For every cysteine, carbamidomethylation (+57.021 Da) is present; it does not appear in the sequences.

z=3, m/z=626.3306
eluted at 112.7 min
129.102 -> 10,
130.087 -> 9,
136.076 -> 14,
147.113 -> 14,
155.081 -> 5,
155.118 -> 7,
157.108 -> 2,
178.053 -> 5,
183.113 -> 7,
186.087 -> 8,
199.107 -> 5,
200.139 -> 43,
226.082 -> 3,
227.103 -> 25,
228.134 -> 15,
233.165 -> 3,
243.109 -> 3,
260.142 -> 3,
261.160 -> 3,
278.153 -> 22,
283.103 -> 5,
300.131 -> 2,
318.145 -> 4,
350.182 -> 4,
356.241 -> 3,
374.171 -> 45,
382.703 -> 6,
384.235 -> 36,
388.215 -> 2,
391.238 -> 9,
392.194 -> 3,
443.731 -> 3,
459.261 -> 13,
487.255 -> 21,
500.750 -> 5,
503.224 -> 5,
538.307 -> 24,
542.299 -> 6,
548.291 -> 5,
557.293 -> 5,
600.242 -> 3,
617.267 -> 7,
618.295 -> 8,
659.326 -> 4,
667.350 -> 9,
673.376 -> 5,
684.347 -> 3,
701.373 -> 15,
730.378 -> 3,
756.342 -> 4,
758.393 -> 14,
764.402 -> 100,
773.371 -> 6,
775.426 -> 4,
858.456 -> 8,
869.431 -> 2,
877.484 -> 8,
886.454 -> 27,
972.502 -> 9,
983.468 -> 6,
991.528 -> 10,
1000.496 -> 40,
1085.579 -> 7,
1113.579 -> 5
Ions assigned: 129.102 (y1-H2O); 130.087 (y1-NH3); 136.076 (Y immonium); 147.113 (y1); 155.081 (int(PG)); 186.087 (int(GQ)); 199.107 (int(PE-CO)); 200.139 (a2); 227.103 (int(PE)); 228.134 (b2); 233.165 (int(FI-CO)); 243.109 (int(QN)); 260.142 (y2-H2O); 261.160 (int(FI)); 278.153 (y2); 300.131 (int(GQN)); 318.145 (int(PGY)); 356.241 (a3); 374.171 (int(PEF)); 382.703 (y6 2+); 384.235 (b3); 391.238 (y3); 443.731 (b8 2+); 487.255 (int(LPEF)); 500.750 (b9 2+); 503.224 (int(PGYGQ)); 538.307 (b5); 548.291 (b10-H2O 2+); 557.293 (b10 2+); 617.267 (int(PGYGQN)); 618.295 (int(PEFIM)); 667.350 (y5); 673.376 (a6); 684.347 (b6-NH3); 701.373 (b6); 758.393 (b7); 764.402 (y6); 858.456 (a8); 869.431 (b8-NH3); 877.484 (y7); 886.454 (b8); 972.502 (a9); 983.468 (b9-NH3); 991.528 (y8); 1000.496 (b9); 1085.579 (a10); 1113.579 (b10)
Call: NLRPGYGQNLPEFIMK, confident, 99%
Molecular formula: C85H133N23O23S
Theoretical neutral mass: 1875.9665 Da
Precursor mass error: +1.8 ppm
Explained intensity: 89%
Backbone bonds with an ion: 12 of 15
Source protein: Uncharacterized protein (LtaPh_2701800, A0A640KK98)
Protein positions: 73-88
Species: Leishmania tarentolae
Measured neutral mass: 1875.970 Da

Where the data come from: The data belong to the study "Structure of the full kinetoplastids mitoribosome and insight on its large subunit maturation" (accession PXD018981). Organisms in this study: Leishmania tarentolae and Trypanosoma cruzi cruzi. Proteins were cut into peptides with trypsin. Instrument used: Q Exactive.